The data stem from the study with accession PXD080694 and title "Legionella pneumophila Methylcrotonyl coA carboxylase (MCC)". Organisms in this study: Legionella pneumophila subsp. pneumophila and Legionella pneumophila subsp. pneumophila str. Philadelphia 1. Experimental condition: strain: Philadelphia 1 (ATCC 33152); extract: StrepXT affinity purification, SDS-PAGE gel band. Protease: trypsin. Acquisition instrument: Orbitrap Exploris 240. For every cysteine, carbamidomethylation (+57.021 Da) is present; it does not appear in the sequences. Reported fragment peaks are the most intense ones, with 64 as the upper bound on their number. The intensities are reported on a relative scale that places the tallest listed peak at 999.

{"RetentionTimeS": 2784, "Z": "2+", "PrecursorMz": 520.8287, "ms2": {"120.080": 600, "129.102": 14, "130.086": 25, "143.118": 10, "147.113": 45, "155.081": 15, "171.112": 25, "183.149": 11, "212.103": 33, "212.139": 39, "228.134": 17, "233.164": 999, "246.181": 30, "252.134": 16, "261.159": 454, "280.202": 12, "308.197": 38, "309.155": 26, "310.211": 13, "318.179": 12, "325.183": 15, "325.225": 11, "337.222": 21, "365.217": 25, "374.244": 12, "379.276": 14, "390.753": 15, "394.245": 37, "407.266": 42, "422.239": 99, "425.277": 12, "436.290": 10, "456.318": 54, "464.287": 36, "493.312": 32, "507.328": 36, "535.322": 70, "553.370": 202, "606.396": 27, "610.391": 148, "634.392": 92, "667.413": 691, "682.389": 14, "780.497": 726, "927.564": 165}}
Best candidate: IFLGGPPLVK
Assignment confidence: confident
Mods: none
Chemical formula: C52H85N11O11
Error: -0.1 ppm
Share of listed intensity explained: 89%
Bond coverage: 9 of 9
Taxon: Legionella pneumophila
Measured neutral mass: 1039.643 Da
Peptide ends: one end was not made by the enzyme
Order not shown by the fragments: none
Ions assigned: y(1) 147.113, y(2) 246.181, y(4) 456.318, y(5) 553.370, y(6) 610.391, y(7) 667.413, y(8) 780.497, y(8)++ 390.753, y(9) 927.564, y(9)++ 464.287, b(2) 261.159, b(3) 374.244, b(7) 682.389, y(1)-H2O 129.102, y(1)-NH3 130.086, a(2) 233.164, internal-LG-CO 143.118, internal-GP 155.081, internal-LG 171.112, internal-GGP 212.103, internal-LGG 228.134, internal-GPP 252.134, internal-PPL 308.197, internal-GGPP 309.155, internal-PLV 310.211, internal-FLG 318.179, internal-GPPL 365.217, internal-PPLV 407.266, imm. F 120.080